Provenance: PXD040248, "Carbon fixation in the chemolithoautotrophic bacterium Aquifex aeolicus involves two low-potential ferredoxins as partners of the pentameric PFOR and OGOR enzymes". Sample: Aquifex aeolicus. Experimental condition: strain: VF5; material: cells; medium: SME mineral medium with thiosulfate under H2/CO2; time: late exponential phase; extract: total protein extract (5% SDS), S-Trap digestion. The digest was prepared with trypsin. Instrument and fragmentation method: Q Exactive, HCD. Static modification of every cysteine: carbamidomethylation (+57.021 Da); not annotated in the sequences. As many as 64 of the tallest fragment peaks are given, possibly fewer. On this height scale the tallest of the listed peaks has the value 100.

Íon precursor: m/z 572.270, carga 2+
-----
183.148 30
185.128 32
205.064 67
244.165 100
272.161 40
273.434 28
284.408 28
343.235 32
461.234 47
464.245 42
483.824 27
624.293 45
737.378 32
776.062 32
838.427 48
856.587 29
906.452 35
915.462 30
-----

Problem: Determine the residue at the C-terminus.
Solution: Lysine, i.e. K.

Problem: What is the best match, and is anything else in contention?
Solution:
#1 M[Oxidation]GTTLYGEAGK (prob. 0.99)

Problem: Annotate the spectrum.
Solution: 205.064: b2, 461.234: y5, 624.293: y6, 737.378: y7, 838.427: y8

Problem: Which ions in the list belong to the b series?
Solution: b2.

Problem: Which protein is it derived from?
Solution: Chaperone protein DnaK (dnaK, O67118), residues 600 to 610.